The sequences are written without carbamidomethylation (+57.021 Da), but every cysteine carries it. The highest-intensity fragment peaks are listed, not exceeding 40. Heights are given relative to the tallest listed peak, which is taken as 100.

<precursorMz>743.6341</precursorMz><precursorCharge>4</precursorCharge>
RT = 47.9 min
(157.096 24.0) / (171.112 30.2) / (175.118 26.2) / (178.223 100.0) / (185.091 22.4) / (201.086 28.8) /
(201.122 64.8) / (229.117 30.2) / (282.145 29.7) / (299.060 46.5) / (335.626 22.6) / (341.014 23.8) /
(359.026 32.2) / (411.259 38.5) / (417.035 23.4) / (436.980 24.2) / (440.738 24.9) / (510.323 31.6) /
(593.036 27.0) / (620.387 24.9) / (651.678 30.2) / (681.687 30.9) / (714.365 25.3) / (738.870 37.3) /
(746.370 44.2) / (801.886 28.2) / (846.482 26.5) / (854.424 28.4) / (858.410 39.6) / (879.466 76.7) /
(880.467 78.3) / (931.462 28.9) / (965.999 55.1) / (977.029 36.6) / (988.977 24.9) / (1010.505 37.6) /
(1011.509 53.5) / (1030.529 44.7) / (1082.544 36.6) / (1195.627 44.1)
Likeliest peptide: SPILVGGQMLNLQEPSHLHVM[Oxidation]GEVVDR - 60% / another sequence or form - 40%
Measured neutral mass: 2970.507 Da
Peak annotations:
mz,ion
157.096,a2
175.118,y1
185.091,b2
411.259,b4
510.323,b5
746.370,y13^2+
801.886,y14-18^2+
854.424,y23^3+
931.462,y16^2+

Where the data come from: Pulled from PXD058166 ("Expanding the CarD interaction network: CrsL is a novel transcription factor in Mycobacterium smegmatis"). The sample originates from Mycolicibacterium smegmatis. Sample conditions: material: cells; genotype: CarD-FLAG; treatment: anhydrotetracycline induction; dose: 1 ng/mL anhydrotetracycline; time: stationary phase (24 h); medium: Middlebrook 7H9 with 0.2% glycerol and 0.05% Tween 80; extract: anti-FLAG immunoprecipitation eluate. Digestion: trypsin. Instrument and fragmentation method: Orbitrap Fusion Lumos, HCD.